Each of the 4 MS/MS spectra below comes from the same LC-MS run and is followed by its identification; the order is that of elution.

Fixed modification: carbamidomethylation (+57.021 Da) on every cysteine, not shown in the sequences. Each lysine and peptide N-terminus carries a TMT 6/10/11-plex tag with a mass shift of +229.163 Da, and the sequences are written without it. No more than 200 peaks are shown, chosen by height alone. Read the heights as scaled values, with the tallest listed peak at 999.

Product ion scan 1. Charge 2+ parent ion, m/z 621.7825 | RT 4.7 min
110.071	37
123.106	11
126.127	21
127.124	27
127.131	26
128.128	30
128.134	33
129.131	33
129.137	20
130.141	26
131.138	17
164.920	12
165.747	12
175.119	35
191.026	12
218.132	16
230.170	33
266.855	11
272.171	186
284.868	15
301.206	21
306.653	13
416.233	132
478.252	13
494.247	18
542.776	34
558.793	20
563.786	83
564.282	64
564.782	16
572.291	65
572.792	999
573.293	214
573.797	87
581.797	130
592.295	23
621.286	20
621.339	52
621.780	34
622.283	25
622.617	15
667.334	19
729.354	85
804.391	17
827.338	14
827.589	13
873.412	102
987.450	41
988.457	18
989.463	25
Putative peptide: ADHGGHS[Phospho]PR, firm
PTMs: phosphorylation on S7
Calculated monoisotopic mass: 1241.5505 Da
Precursor mass error: -0.1 ppm
Cleavages seen: 6 of 8
Organism: Danio rerio
Order not fixed by the main ion series: H3-G5
Interpreted peaks: Imm-H at 110.07; reporter at 126.13; reporter at 127.12; reporter at 127.13; reporter at 128.13; reporter at 128.13; reporter at 129.13; reporter at 129.14; reporter at 130.14; reporter at 131.14; y1 at 175.12; cleaved tag at 230.17; y2 at 272.17; b1 at 301.21; b2 at 416.23; y4-H3PO4 at 478.25; prec-H3PO4²⁺ at 572.79; prec-H3PO4²⁺+i at 573.29; prec-H3PO4²⁺+2i at 573.80; prec²⁺ at 621.78; prec²⁺+i at 622.28; b5 at 667.33; y7-H3PO4 at 729.35; b6 at 804.39; b7-H3PO4 at 873.41

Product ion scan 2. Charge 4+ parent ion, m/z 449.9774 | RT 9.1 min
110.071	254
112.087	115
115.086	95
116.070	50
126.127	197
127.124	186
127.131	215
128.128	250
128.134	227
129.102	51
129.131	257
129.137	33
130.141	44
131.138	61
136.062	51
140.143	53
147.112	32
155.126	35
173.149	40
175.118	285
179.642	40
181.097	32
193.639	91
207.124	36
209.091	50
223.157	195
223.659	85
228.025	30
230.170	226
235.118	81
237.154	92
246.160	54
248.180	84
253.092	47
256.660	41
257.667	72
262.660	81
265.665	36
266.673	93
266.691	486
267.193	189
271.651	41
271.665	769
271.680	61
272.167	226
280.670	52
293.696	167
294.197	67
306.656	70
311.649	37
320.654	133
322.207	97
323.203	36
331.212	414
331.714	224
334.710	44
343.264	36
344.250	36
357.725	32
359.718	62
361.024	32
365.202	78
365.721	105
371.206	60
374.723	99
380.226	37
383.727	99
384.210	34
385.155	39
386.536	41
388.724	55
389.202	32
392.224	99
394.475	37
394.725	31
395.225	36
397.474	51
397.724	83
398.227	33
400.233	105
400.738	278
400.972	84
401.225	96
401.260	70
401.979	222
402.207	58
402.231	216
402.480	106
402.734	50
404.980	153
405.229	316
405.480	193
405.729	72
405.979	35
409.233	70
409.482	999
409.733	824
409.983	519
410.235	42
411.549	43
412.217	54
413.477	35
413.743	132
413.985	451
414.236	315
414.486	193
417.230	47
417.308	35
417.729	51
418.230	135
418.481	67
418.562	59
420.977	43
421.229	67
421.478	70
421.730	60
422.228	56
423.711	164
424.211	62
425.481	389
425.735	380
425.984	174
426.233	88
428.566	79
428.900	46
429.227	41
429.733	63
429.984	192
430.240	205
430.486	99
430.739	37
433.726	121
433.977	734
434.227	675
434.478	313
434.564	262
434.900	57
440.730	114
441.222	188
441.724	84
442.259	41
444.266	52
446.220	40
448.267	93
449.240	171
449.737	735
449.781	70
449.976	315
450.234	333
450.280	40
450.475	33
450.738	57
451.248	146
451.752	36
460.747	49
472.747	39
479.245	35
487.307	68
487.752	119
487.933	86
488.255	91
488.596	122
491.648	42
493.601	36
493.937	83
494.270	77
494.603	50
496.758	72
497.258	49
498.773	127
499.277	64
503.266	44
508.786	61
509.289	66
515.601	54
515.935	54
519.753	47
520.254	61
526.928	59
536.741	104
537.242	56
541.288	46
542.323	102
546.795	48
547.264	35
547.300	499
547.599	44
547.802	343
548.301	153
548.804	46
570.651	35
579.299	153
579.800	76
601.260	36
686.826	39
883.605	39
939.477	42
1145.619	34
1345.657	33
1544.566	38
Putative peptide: RSS[Phospho]PHM[Oxidation]DEKR, good; alternatively RS[Phospho]SPHM[Oxidation]DEKR, speculative
PTMs: phosphorylation on S3 and oxidation on M6
Calculated monoisotopic mass: 1795.8806 Da
Precursor mass error: -0.1 ppm
Cleavages seen: 7 of 9
Organism: Danio rerio
Order not fixed by the main ion series: P4-M6
Interpreted peaks under the best match: Imm-H at 110.07; Imm-R-NH3 at 112.09; reporter at 126.13; reporter at 127.12; reporter at 127.13; reporter at 128.13; reporter at 128.13; reporter at 129.13; reporter at 129.14; reporter at 130.14; reporter at 131.14; y1 at 175.12; b1²⁺ at 193.64; cleaved tag at 230.17; b2²⁺ at 237.15; y2²⁺ at 266.69; y2²⁺+i at 267.19; b3-H3PO4²⁺ at 271.67; b3-H3PO4²⁺+i at 272.17; b3-H2O²⁺ at 311.65; b3²⁺ at 320.65; y3-H2O²⁺ at 322.21; y3²⁺ at 331.21; y3²⁺+i at 331.71; y7³⁺ at 386.54; y4²⁺ at 388.72; prec-H3PO4⁴⁺ at 425.48; prec-H3PO4⁴⁺+i at 425.74; prec-H3PO4⁴⁺+2i at 425.98; prec-H3PO4⁴⁺+3i at 426.23; prec-CH4SO⁴⁺ at 433.98; prec-CH4SO⁴⁺+i at 434.23; prec-CH4SO⁴⁺+2i at 434.48; prec⁴⁺ at 449.98; b7-H3PO4²⁺ at 519.75; b7-H3PO4²⁺+i at 520.25; b3-H3PO4 at 542.32; y7-CH4SO²⁺ at 547.30; y7-CH4SO²⁺+i at 547.80; y7-CH4SO²⁺+2i at 548.30; y7-CH4SO²⁺+3i at 548.80; y7²⁺ at 579.30; y7²⁺+i at 579.80

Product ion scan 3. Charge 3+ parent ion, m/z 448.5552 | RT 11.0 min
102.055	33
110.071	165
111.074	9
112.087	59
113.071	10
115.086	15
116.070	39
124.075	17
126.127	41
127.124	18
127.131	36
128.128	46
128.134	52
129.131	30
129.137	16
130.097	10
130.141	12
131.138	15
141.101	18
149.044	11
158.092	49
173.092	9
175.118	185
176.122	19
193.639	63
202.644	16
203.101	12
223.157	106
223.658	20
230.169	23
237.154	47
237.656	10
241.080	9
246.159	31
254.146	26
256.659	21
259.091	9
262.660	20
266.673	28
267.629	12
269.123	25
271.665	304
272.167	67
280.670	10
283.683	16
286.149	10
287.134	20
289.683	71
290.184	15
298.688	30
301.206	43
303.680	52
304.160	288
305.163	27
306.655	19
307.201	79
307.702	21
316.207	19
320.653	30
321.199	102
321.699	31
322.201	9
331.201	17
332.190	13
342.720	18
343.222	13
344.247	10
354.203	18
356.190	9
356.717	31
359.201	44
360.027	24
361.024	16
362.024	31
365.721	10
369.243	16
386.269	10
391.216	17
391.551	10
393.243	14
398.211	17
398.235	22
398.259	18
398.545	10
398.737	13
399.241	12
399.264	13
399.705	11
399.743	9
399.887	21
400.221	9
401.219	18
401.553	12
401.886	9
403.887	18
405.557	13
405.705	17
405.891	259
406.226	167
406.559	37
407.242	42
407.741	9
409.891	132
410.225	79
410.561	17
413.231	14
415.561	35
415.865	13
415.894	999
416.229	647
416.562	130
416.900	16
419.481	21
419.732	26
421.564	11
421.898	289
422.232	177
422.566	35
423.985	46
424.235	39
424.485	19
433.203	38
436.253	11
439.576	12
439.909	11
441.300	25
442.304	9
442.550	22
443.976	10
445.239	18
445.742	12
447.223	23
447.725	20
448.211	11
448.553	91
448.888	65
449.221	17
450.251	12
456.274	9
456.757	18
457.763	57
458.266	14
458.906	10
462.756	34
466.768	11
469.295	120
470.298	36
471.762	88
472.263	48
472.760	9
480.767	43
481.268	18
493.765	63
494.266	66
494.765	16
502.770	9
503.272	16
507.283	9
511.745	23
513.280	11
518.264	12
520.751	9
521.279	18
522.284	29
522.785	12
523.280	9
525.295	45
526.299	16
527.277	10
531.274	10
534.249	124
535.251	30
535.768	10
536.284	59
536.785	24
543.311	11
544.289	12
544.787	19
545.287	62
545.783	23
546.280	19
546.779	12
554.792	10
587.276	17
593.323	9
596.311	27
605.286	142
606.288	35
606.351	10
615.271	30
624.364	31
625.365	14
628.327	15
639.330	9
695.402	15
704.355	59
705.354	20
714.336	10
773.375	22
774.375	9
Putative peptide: RSS[Phospho]VATEER, good
PTMs: phosphorylation on S3
Calculated monoisotopic mass: 1342.6445 Da
Precursor mass error: -0.5 ppm
Cleavages seen: 8 of 8
Organism: Danio rerio
Order not fixed by the main ion series: none
Interpreted peaks: Imm-E at 102.06; Imm-R-NH3 at 112.09; reporter at 126.13; reporter at 127.12; reporter at 127.13; reporter at 128.13; reporter at 128.13; reporter at 129.13; reporter at 129.14; reporter at 130.14; reporter at 131.14; y1-NH3 at 158.09; internal AT at 173.09; y1 at 175.12; y1+i at 176.12; b1²⁺ at 193.64; cleaved tag at 230.17; b2²⁺ at 237.15; b2²⁺+i at 237.66; internal EE-H2O at 241.08; internal EE at 259.09; y4²⁺ at 267.63; b3-H3PO4²⁺ at 271.67; b3-H3PO4²⁺+i at 272.17; y2-H2O at 286.15; y2-NH3 at 287.13; y2 at 304.16; y2+i at 305.16; b3²⁺ at 320.65; b4-H3PO4²⁺ at 321.20; b4-H3PO4²⁺+i at 321.70; b4-H3PO4²⁺+2i at 322.20; b5-H3PO4²⁺ at 356.72; b1 at 386.27; b5²⁺ at 405.71; b6-H3PO4²⁺ at 407.24; b6-H3PO4²⁺+i at 407.74; prec-H3PO4³⁺ at 415.89; prec-H3PO4³⁺+i at 416.23; prec-H3PO4³⁺+2i at 416.56; prec-H3PO4³⁺+3i at 416.90; y3 at 433.20; prec-H2O³⁺ at 442.55; prec³⁺ at 448.55; prec³⁺+i at 448.89; prec³⁺+2i at 449.22; b2-NH3 at 456.27; b7-H3PO4²⁺ at 471.76; b7-H3PO4²⁺+i at 472.26; b7-H2O²⁺ at 511.75; b7²⁺ at 520.75; y4 at 534.25; y4+i at 535.25; b8-H3PO4²⁺ at 536.28; b8-H3PO4²⁺+i at 536.79; y5-H2O at 587.28; y5 at 605.29; y5+i at 606.29; y6 at 704.36; y6+i at 705.35; y7-H3PO4 at 773.38; y7-H3PO4+i at 774.38

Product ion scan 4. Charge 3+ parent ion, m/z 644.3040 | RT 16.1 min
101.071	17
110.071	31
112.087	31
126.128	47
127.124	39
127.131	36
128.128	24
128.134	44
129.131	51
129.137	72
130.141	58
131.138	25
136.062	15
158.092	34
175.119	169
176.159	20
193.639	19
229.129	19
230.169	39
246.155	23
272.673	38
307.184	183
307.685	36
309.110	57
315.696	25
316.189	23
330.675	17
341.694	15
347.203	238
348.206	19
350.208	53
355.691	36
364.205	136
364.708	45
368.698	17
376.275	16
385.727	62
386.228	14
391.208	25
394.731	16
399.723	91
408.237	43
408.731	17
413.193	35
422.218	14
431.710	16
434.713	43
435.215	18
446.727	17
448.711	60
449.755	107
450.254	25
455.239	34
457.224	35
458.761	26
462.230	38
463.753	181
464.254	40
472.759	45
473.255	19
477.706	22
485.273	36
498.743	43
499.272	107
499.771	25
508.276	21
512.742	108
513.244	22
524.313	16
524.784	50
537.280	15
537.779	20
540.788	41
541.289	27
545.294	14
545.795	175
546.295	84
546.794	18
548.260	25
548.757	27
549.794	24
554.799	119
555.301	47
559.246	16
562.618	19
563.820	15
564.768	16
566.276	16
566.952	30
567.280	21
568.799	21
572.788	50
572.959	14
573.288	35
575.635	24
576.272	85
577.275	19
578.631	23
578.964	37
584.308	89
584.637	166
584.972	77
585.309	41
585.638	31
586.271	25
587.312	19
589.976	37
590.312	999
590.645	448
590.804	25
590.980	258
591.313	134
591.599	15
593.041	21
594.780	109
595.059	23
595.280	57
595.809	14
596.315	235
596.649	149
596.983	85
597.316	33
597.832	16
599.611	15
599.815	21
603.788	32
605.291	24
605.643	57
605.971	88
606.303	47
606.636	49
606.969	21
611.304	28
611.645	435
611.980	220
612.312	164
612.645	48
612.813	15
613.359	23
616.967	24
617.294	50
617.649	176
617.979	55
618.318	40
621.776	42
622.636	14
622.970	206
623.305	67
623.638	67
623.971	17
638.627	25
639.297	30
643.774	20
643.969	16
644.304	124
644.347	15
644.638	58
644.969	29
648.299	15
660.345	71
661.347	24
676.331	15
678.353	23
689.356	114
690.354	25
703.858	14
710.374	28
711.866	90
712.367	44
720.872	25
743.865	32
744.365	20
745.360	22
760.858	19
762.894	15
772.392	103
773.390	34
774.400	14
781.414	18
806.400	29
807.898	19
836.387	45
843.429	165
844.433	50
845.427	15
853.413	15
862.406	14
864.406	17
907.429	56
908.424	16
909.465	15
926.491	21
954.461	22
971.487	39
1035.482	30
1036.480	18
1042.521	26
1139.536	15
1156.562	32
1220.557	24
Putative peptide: RTGS[Phospho]NAQAM[Oxidation]LNDTAR, firm
PTMs: phosphorylation on S4 and oxidation on M9
Calculated monoisotopic mass: 1929.8931 Da
Precursor mass error: -1.5 ppm
Cleavages seen: 13 of 14
Organism: Danio rerio
Order not fixed by the main ion series: T2-G3
Interpreted peaks: Imm-Q at 101.07; Imm-R-NH3 at 112.09; reporter at 126.13; reporter at 127.12; reporter at 127.13; reporter at 128.13; reporter at 128.13; reporter at 129.13; reporter at 129.14; reporter at 130.14; reporter at 131.14; y1-NH3 at 158.09; y1 at 175.12; b1²⁺ at 193.64; y2-NH3 at 229.13; cleaved tag at 230.17; y2 at 246.16; b3²⁺ at 272.67; b4-H3PO4²⁺ at 307.18; b4-H3PO4²⁺+i at 307.69; y3 at 347.20; y3+i at 348.21; b5-H3PO4²⁺ at 364.21; b5-H3PO4²⁺+i at 364.71; b6-H3PO4²⁺ at 399.72; b5²⁺ at 413.19; b6²⁺ at 448.71; y4 at 462.23; b7-H3PO4²⁺ at 463.75; b7-H3PO4²⁺+i at 464.25; b8-H3PO4²⁺ at 499.27; b8-H3PO4²⁺+i at 499.77; b7²⁺ at 512.74; b7²⁺+i at 513.24; b8²⁺ at 548.26; b8²⁺+i at 548.76; y5-NH3 at 559.25; b9-H3PO4²⁺ at 572.79; b9-H3PO4²⁺+i at 573.29; y5 at 576.27; y5+i at 577.28; prec-H3PO4³⁺ at 611.65; prec-H3PO4³⁺+i at 611.98; prec-H3PO4³⁺+2i at 612.31; prec-H3PO4³⁺+3i at 612.65; b4-H3PO4 at 613.36; b9²⁺ at 621.78; prec-CH4SO³⁺ at 622.97; prec-CH4SO³⁺+i at 623.31; prec-CH4SO³⁺+2i at 623.64; prec-CH4SO³⁺+3i at 623.97; prec-NH3³⁺ at 638.63; prec³⁺ at 644.30; prec³⁺+i at 644.64; prec³⁺+2i at 644.97; y6 at 689.36; y6+i at 690.35; b12-H3PO4²⁺ at 743.87; b12-H3PO4²⁺+i at 744.37; y7-CH4SO at 772.39; y7-CH4SO+i at 773.39; y7-CH4SO+2i at 774.40; y7 at 836.39; y8-CH4SO at 843.43; y8-CH4SO+i at 844.43; y8 at 907.43; y8+i at 908.42; b7-H3PO4 at 926.49; y9-CH4SO at 971.49; y9 at 1035.48; y9+i at 1036.48; y10-CH4SO at 1042.52; y11-CH4SO at 1156.56; y11 at 1220.56

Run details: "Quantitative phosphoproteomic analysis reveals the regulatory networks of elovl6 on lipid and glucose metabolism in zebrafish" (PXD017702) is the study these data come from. The sample originates from Danio rerio. Protease used: trypsin. The instrument was Q Exactive Plus, and the fragmentation method was HCD.